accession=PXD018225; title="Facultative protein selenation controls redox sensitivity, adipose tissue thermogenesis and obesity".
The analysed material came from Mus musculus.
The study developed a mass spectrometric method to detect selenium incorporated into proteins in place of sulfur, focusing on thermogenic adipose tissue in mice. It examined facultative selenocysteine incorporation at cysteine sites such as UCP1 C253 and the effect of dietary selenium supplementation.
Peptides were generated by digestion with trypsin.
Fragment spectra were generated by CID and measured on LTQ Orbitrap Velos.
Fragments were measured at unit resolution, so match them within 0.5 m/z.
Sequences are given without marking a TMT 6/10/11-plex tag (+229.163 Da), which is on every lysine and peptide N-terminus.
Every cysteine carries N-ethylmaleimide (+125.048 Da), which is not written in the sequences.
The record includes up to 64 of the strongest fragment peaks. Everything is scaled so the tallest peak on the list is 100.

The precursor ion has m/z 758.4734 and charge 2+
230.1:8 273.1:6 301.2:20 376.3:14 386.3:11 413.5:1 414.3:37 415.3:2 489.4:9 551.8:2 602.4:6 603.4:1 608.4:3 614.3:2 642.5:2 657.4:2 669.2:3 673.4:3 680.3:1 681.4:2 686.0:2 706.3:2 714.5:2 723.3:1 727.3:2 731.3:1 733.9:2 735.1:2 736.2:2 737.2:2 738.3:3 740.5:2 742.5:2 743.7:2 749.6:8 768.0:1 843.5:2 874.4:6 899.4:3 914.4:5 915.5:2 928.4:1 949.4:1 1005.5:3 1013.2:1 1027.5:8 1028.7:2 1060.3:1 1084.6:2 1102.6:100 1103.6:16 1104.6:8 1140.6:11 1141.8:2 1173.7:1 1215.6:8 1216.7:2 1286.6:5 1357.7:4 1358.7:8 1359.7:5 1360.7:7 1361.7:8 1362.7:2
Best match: AIPMNSALIK
ID confidence: 99%
Other contenders: none close
Theoretical neutral mass: 1514.9260 Da | Matched intensity: 75% | Cleavages seen: 8 of 9 | Order not fixed by the main ion series: N5-S6
Fragment ions: a1 at 273.1, b1 at 301.2, y1 at 376.3, a2 at 386.3, b2 at 414.3, b2 iso1 at 415.3, y2 at 489.4, y3 at 602.4, y3 iso1 at 603.4, y9(2+) at 608.4, a4 at 614.3, b4 at 642.5, y4 at 673.4, b5-H2O at 738.3, y5-H2O at 742.5, prec-H2O(2+) at 749.6, b6 at 843.5, y6 at 874.4, b7 at 914.4, b7 iso1 at 915.5, y7 at 1005.5, b8 at 1027.5, b8 iso1 at 1028.7, y8-H2O at 1084.6, y8 at 1102.6, y8 iso1 at 1103.6, b9 at 1140.6, b9 iso1 at 1141.8, y9 at 1215.6, y9 iso1 at 1216.7